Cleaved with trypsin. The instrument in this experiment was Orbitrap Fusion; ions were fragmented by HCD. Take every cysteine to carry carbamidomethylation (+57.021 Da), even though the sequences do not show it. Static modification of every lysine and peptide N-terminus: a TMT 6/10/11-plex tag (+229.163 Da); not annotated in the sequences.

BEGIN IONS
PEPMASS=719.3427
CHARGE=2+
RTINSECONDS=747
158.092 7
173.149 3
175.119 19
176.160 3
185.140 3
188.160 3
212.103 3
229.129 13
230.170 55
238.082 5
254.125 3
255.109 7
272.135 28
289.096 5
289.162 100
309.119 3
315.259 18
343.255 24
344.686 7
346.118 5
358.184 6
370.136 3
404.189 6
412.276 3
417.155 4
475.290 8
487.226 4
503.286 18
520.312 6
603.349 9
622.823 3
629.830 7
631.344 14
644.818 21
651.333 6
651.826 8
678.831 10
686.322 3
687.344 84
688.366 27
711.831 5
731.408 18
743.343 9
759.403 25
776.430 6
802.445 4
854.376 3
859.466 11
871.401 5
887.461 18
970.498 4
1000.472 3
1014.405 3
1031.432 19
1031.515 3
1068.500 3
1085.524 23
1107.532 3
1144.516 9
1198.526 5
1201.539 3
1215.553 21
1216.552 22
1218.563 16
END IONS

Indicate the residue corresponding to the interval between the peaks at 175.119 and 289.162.
The gap amounts to 114.043; the matching residue is asparagine (N) at residue mass 114.043.

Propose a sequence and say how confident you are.
- LCQGAQM(+15.99)DNR | very high

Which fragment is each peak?
y1-17 158.09
y1 175.12
intact tag 230.17
y2-17 272.14
y2 289.16
a1 315.26
b1 343.26
internal CQG 346.12
y3 404.19
internal CQGA 417.16
a2 475.29
y4-64 487.23
b2 503.29
a3 603.35
b3 631.34
y6-64 686.32
p-64(2+) 687.34
b4 688.37
a5 731.41
y7-64 743.34
b5 759.40
a6 859.47
y8-64 871.40
b6 887.46
b7-64 970.50
y9-64 1031.43
b8-64 1085.52

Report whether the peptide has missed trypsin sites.
Zero.

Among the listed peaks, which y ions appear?
y1, y2 and y3.

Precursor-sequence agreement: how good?
Calculated m/z 719.3424 implies an error of +0.4 ppm.

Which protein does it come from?
Nuclear receptor coactivator 7 (Ncoa7, F1LWN1), residues 618 to 627; number of other genes with the same peptide: 1.